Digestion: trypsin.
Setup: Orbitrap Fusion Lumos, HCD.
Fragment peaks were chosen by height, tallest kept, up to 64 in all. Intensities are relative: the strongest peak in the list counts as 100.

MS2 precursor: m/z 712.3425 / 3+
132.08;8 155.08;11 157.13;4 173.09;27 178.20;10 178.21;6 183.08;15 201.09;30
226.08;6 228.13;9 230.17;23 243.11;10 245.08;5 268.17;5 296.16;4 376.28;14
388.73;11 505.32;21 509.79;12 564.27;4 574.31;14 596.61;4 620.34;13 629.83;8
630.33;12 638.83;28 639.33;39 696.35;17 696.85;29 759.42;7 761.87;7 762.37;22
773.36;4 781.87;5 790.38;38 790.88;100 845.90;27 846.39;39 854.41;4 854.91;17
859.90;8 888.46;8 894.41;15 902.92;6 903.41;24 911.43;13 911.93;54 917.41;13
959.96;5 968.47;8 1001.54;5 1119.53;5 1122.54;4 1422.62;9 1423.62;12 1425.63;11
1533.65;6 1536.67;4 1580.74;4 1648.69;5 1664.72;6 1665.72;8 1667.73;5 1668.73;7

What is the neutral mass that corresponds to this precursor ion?
The expression (m/z − 1.00728) × 3 evaluates to 2134.006 Da.

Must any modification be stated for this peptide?
Yes, the following: a TMT 6/10/11-plex tag on K16.

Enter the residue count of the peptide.
16 residues.

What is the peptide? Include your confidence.
EAINQGMDEELERDEK(tmt) (99%)

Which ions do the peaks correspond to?
173.09 → a2
183.08 → b2-H2O
201.09 → b2
230.17 → tag ion
296.16 → b3-H2O
376.28 → y1
388.73 → y4²⁺
505.32 → y2
509.79 → y6²⁺
574.31 → y7²⁺
620.34 → y3
629.83 → y8-H2O²⁺
630.33 → y8-H2O²⁺+i
638.83 → y8²⁺
639.33 → y8²⁺+i
696.35 → y9²⁺
759.42 → y4-NH3
761.87 → y10²⁺
790.38 → y11²⁺
845.90 → y12-NH3²⁺
846.39 → y12-NH3²⁺+i
854.41 → y12²⁺
888.46 → y5-NH3
902.92 → y13-NH3²⁺
911.43 → y13²⁺
1001.54 → y6-NH3

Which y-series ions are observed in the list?
y1, y2, y3, y4, y6, y7, y8, y9, y10, y11, y12 and y13.

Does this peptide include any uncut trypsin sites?
Cleavage did not occur after R13; the total is 1.

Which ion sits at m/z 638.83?
Ion y8²⁺ is the peak at m/z 638.83: the last 8 residues (EELERDEK), charge 2+.